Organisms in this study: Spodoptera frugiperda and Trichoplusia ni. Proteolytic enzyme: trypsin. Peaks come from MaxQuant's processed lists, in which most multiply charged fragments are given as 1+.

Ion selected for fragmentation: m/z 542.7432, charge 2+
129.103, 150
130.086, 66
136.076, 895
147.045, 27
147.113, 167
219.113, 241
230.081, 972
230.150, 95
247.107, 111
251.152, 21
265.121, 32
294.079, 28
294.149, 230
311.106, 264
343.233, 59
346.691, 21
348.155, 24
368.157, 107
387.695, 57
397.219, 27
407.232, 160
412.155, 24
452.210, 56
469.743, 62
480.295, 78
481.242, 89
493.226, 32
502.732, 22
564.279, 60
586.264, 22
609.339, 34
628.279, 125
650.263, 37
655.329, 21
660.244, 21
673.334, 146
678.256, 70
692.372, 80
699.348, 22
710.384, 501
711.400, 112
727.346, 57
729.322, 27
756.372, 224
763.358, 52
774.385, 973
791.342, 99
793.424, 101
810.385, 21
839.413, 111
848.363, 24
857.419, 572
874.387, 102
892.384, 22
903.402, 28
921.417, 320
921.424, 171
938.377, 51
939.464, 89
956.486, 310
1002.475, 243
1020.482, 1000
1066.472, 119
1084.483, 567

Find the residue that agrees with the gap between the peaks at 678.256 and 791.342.
Gap of 113.086 observed, consistent with residue mass 113.084 for leucine or isoleucine (L/I).

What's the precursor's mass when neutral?
1083.472 Da, calculated as (m/z − 1.00728) × 2.

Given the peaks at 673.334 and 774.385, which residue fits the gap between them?
The match is threonine (T): gap 101.051, residue mass 101.048.

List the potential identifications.
YM[+15.9949]TEHLM[+15.9949]K (99%)

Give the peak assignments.
147.113 y1 | 294.149 y2 | 407.232 y3 | 673.334 y5 | 774.385 y6 | 387.695 y6²⁺ | 921.417 y7 | 311.106 b2 | 412.155 b3 | 678.256 b5 | 791.342 b6 | 938.377 b7 | 129.103 y1-H2O | 130.086 y1-NH3 | 230.150 y2-CH4SO | 343.233 y3-CH4SO | 480.295 y4-CH4SO | 609.339 y5-CH4SO | 655.329 y5-H2O | 710.384 y6-CH4SO | 756.372 y6-H2O | 857.419 y7-CH4SO | 903.402 y7-H2O | 452.210 y7-H2O²⁺ | 247.107 b2-CH4SO | 348.155 b3-CH4SO | 660.244 b5-H2O | 727.346 b6-CH4SO | 650.263 a5 | 1084.483 precursor | 368.157 internal-TEH | 481.242 internal-TEHL | 136.076 imm. Y

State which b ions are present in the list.
b2, b3, b5, b6 and b7.

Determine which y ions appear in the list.
y1, y2, y3, y5, y6 and y7.

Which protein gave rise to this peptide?
polo kinase (SFRICE_015382, A0A2H1VSK7, Spodoptera frugiperda), residues 502 to 509 (shared; other genes: 2).